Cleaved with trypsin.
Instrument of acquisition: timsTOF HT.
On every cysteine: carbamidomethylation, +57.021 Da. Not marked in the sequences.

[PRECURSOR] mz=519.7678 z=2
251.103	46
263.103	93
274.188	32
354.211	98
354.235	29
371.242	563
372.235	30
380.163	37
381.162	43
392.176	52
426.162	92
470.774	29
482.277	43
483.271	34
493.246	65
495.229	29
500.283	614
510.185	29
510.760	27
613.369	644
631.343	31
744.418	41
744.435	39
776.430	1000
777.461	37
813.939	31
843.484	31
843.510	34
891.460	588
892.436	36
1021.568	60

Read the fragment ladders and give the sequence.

Since the precursor at m/z 519.7678 has charge 2+, its neutral mass is 1037.521 Da.

y ladder as read from the C-terminus, with water plus a proton (19.018) as the base:
y2 274.188: +255.170 = maybe R + V; order not shown
y3 371.242: +97.054 = P
y4 500.283: +129.041 = E
y5 613.369: +113.086 = L/I
y6 776.430: +163.061 = Y
y7 891.460: +115.030 = D
MH+ - last y ion: 147.07 = F

b series, reading in from the N-terminus, initial value a proton (1.007):
b2 263.103: +262.096 = maybe D + F, or M + M; order not shown
b3 426.162: +163.059 = Y

Putting the steps together: FDYLEP(255.170 Da). This is not a full sequence. Leu and Ile weigh the same, so both are written L.

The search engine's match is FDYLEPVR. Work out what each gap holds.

VR weighs 255.170, for the gap of 255.170.
Calculated mass 1037.518 Da; observed 1037.521 Da.

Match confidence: 0.99
Ion assignments:
- 274.188: y2+
- 371.242: y3+
- 500.283: y4+
- 613.369: y5+
- 776.430: y6+
- 891.460: y7+
- 263.103: b2+
- 426.162: b3+
- 354.211: y3-NH3+
- 482.277: y4-H2O+
- 510.760: precursor-H2O++